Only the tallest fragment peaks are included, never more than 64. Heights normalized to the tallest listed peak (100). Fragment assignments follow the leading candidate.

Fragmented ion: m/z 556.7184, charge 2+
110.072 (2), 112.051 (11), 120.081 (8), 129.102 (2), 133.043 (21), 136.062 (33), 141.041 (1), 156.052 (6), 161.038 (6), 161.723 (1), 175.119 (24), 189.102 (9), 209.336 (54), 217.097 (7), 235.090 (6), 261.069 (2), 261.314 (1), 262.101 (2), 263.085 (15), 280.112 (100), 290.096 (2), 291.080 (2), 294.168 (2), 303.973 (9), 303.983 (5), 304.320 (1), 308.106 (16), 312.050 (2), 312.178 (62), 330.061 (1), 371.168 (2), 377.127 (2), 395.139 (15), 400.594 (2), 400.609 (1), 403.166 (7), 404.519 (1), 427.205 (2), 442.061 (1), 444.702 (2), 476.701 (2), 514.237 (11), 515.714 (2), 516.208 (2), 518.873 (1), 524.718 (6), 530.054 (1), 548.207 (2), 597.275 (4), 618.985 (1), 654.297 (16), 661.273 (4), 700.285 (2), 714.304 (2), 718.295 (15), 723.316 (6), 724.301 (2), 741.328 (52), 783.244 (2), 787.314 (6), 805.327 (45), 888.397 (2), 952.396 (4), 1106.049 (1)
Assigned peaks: [(175.119, "y1 +R"), (312.178, "y2 +H"), (427.205, "y3 +D"), (514.237, "y4 +S"), (661.273, "y5 +M[Oxidation]"), (718.295, "y6 +G"), (805.327, "y7 +S"), (403.166, "y7(2+)"), (952.396, "y8 +F"), (476.701, "y8(2+)"), (308.106, "b2 +C[Carbamidomethyl]F"), (395.139, "b3 +S"), (294.168, "y2-18"), (597.275, "y5-64"), (654.297, "y6-64"), (700.285, "y6-18"), (741.328, "y7-64"), (787.314, "y7-18"), (371.168, "y7-64(2+)"), (888.397, "y8-64"), (444.702, "y8-64(2+)"), (290.096, "b2-18"), (377.127, "b3-18"), (783.244, "b7-18"), (133.043, "a1"), (280.112, "a2"), (524.718, "p-64(2+)"), (548.207, "p-17(2+)"), (110.072, "imm H"), (120.081, "imm F")]
Best hit: C[Carbamidomethyl]FSGM[Oxidation]SDHR
Match probability: 99%
Could also be: nothing close
PTMs: carbamidomethylation on C1 and oxidation on M5
Elemental formula: C43H65N15O16S2
Precursor mass error: +4.3 ppm
Intensity explained: 69%
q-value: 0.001
Observed mass: 1111.422 Da
Cleavage: one end was not made by the enzyme

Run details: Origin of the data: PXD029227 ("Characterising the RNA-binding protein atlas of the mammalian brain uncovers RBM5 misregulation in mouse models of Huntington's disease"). The biological source of the sample is Mus musculus. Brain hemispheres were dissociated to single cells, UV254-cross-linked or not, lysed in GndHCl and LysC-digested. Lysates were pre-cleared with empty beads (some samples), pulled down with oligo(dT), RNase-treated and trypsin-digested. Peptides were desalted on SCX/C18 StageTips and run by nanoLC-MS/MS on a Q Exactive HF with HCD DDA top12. The sample: material: brain hemisphere dissociated cells; genotype: wild type (R6/2 littermate); treatment: UV cross-linked (254 nm); extract: oligo(dT) pull-down of RNA-bound peptides; method: Q Exactive HF, C18 nanoLC, DDA. Cleavage enzyme: trypsin. Frag. method: HCD.